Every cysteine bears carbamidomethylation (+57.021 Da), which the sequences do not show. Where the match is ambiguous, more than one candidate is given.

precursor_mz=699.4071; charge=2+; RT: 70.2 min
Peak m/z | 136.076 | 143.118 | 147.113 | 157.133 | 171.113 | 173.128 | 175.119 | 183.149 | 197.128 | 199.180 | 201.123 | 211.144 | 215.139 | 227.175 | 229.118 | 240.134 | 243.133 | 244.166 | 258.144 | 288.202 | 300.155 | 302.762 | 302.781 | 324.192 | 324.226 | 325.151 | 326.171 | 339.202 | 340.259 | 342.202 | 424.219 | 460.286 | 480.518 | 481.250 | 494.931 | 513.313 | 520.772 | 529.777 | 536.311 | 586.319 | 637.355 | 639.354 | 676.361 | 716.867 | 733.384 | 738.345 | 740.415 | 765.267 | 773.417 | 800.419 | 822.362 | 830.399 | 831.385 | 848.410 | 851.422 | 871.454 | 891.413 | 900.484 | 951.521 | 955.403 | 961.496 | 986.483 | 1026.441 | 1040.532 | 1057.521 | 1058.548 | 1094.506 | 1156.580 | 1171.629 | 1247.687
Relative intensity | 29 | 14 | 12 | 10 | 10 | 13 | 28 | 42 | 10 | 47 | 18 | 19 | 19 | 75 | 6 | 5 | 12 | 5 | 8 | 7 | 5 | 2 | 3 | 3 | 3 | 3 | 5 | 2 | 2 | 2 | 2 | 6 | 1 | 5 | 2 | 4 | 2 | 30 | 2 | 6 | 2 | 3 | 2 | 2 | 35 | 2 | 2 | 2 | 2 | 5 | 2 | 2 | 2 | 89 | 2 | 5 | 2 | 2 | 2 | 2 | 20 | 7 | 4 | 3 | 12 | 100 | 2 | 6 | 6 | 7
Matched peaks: 175.119 [y1+ +R] | 288.202 [y2+ +L] | 460.286 [y4+ +TA] | 676.361 [y6+ +SE] | 733.384 [y7+ +G] | 848.410 [y8+ +D] | 961.496 [y9+ +I] | 481.250 [y9++] | 1058.548 [y10+ +P] | 529.777 [y10++] | 1171.629 [y11+ +I] | 586.319 [y11++] | 227.175 [b2+ +IL] | 340.259 [b3+ +I] | 830.399 [y8-H2O+] | 831.385 [y8-NH3+] | 1040.532 [y10-H2O+] | 520.772 [y10-H2O++] | 199.180 [a2+] | 183.149 [internal IP-CO] | 201.123 [internal ID-CO] | 211.144 [internal IP] | 229.118 [internal ID] | 324.226 [internal LIP] | 326.171 [internal PID]
Proposed sequence: ILIPIDGSETALR (prob. 0.99)
Elemental formula: C62H108N16O20 | Theoretical neutral mass: 1396.7926 Da | Precursor error: +5.1 ppm | Explained intensity: 69% | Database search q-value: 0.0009 | Stretches of unproven order: S8-E9, T10-A11

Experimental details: enzyme=trypsin. Data acquired on Q Exactive.